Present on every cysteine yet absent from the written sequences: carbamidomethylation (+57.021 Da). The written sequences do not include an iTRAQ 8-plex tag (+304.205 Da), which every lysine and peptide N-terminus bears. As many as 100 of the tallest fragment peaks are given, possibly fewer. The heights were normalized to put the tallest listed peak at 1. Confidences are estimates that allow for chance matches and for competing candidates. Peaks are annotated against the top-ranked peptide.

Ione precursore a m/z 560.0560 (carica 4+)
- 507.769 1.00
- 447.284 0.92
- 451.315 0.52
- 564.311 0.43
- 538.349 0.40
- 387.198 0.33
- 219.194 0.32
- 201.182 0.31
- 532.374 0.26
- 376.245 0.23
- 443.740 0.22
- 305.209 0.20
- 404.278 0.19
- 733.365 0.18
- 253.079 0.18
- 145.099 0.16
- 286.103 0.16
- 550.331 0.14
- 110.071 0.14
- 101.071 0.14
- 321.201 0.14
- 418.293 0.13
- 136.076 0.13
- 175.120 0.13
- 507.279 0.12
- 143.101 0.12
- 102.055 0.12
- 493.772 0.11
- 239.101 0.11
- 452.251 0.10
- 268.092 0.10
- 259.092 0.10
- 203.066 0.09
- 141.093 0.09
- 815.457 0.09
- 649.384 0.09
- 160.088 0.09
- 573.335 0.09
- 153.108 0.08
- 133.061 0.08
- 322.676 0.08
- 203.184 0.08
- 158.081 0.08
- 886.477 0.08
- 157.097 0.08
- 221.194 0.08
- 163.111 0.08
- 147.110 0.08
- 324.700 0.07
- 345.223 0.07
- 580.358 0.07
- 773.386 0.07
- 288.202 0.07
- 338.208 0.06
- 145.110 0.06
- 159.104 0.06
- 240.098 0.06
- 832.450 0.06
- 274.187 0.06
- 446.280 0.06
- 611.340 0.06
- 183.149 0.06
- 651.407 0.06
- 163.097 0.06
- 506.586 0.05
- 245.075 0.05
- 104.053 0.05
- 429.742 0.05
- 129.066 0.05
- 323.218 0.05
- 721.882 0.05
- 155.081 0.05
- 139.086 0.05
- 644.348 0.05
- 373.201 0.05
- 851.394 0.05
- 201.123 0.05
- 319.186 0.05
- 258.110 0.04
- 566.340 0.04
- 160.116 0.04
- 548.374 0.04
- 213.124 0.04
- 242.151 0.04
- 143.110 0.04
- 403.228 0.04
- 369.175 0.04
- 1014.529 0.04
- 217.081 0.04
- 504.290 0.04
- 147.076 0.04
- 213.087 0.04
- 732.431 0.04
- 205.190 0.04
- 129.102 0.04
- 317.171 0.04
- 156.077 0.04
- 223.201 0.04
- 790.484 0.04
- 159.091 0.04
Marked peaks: 507.77 is b6²⁺; 451.32 is y1; 564.31 is b7²⁺; 538.35 is y2; 387.20 is b4²⁺; 376.25 is b1; 443.74 is b5²⁺; 110.07 is Imm-H; 101.07 is Imm-Q; 102.06 is Imm-E; 649.38 is y3-NH3; 322.68 is b3²⁺; 886.48 is b5; 324.70 is y3-H2O²⁺; 773.39 is b4; 104.05 is Imm-M; 721.88 is b10²⁺; 644.35 is b3; 1014.53 is b6
First choice: AMHEIQLISDEQSK [secure]
Modified residues: only the fixed ones; Monoisotopic mass: 2236.1983 Da; Cleavages seen: 9 of 13; Precursor neutral mass: 2236.195 Da; Order not shown by the fragments: M2-H3, I8-D10, E11-Q12

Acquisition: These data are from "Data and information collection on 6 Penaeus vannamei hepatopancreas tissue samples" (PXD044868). The sample comes from Penaeus vannamei. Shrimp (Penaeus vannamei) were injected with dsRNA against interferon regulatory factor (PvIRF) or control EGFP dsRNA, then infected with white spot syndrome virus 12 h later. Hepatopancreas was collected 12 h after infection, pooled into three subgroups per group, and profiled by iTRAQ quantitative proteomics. Sample conditions: material: hepatopancreas; treatment: white spot syndrome virus infection; time: 12 h post infection. Digestion of the proteins employed trypsin. Mass spectrometer: Q Exactive HF.